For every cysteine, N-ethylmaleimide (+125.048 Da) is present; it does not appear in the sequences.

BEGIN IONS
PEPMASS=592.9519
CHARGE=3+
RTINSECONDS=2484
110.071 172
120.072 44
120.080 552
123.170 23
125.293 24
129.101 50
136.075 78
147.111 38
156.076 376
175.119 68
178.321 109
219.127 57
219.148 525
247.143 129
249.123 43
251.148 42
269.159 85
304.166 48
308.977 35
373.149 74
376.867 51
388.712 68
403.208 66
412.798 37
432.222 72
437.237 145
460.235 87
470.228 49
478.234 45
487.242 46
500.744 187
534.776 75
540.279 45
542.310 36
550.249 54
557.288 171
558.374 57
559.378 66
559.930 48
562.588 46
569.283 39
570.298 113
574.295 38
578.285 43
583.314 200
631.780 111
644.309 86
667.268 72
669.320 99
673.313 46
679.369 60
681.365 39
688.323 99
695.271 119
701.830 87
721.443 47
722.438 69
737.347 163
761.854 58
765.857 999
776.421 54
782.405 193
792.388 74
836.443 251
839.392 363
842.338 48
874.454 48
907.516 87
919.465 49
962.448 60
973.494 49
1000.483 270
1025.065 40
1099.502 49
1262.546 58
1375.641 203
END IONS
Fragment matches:
  110.071 Imm-H
  120.080 Imm-F
  136.075 Imm-Y
  156.076 y1
  219.148 a2
  247.143 b2
  251.148 y2-18
  269.159 y2
  304.166 b3
  432.222 y3
  559.930 y15^3+
  569.283 y4
  578.285 y10-17^2+
  644.309 y11^2+
  673.313 b13^2+
  701.830 y12^2+
  737.347 y13^2+
  765.857 y14^2+
  836.443 y7
  839.392 y15^2+
  973.494 y8
Proposed sequence: VFGADDQAHPAVHYLH
Est. probability: 0.99
Modifications: none | Elemental formula: C81H113N23O23 | Precursor error: -2.3 ppm | Explained intensity: 50% | Cleavages seen: 11 of 15 | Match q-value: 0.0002 | Termini: one end was not made by the enzyme

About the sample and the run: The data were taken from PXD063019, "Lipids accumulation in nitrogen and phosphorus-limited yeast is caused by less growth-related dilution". Species listed for the study: Yarrowia lipolytica and Rhodotorula toruloides. Enzyme used for proteolysis: trypsin. Fragmentation technique: HCD.